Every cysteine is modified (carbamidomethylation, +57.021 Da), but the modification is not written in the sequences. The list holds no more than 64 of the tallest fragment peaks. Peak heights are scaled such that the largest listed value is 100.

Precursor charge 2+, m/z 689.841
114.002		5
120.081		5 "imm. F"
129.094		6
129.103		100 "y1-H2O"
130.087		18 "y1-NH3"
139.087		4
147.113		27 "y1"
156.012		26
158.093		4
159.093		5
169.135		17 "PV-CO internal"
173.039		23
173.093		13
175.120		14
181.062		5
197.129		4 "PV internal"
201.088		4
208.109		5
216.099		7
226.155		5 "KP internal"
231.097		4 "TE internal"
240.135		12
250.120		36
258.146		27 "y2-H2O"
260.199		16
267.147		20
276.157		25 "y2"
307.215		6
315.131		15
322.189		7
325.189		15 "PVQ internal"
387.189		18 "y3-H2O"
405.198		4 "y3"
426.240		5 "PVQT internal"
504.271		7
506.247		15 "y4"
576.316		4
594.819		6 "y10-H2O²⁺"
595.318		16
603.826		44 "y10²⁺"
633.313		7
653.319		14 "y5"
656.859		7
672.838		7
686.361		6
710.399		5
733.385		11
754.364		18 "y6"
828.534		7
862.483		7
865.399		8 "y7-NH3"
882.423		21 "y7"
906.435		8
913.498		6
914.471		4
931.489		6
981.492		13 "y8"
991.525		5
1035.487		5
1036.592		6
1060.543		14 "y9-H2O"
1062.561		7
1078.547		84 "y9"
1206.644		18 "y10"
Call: [Carbamyl]-Q[Deamidated]KPVQTFTEEK - good, 85%; alternatively [Carbamyl]-QKPVQTFTEEK with an M+1 precursor - speculative, 5%
The 1 Da shift has two readings: isotope or deamidation.
Modifications: carbamylation on the N-terminus and deamidation on Q1
Elemental formula: C60H95N15O22
Calculated mass: 1377.6776 Da
Intensity explained: 59%
From protein: Tropomodulin-3 (TMOD3, Q9NYL9)
Location: 102-112
Taxon: Homo sapiens

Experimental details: Origin (species): Homo sapiens. The protease here was trypsin. The fragmentation method was HCD.